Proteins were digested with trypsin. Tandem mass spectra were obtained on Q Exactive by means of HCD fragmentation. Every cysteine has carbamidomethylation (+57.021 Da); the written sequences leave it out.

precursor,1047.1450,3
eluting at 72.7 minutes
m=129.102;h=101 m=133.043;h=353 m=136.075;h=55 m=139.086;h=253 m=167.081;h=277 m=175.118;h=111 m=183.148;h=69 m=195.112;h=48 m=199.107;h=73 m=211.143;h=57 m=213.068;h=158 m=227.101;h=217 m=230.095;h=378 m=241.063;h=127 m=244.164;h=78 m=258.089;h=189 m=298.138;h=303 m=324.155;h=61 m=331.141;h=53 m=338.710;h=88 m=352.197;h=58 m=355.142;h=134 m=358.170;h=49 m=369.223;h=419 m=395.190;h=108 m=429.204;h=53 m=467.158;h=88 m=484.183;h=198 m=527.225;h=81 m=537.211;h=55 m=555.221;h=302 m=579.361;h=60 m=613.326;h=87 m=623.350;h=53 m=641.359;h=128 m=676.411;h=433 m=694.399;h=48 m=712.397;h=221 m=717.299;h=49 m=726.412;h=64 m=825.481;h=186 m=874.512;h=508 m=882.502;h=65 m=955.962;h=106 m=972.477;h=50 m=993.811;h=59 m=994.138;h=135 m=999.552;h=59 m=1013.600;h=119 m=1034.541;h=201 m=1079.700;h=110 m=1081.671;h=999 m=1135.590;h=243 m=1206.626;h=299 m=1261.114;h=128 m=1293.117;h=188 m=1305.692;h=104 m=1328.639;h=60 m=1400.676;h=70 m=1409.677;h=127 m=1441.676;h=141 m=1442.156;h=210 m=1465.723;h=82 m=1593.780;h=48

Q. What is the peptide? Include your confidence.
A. CPPEAPIFDEDKM(ox)QCVATCPTPPLPPR
Match confidence: high

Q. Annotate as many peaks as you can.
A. 133.043 -> a1 | 175.118 -> y1 | 183.148 -> int PI-CO | 195.112 -> int PP | 199.107 -> int PT | 211.143 -> int PI | 227.101 -> int PE | 230.095 -> a2 | 258.089 -> b2 | 298.138 -> int PEA | 324.155 -> int PPE | 331.141 -> int CVA | 338.710 -> y6 2+ | 352.197 -> y3-NH3 | 355.142 -> b3 | 369.223 -> y3 | 395.190 -> int PPEA | 484.183 -> b4 | 527.225 -> a5 | 537.211 -> b5-H2O | 555.221 -> b5 | 579.361 -> y5 | 676.411 -> y6 | 874.512 -> y8 | 1034.541 -> y9 | 1135.590 -> y10 | 1206.626 -> y11 | 1261.114 -> y22-CH4SO 2+ | 1293.117 -> y22 2+ | 1305.692 -> y12 | 1409.677 -> y25-CH4SO 2+ | 1441.676 -> y25 2+ | 1465.723 -> y13 | 1593.780 -> y14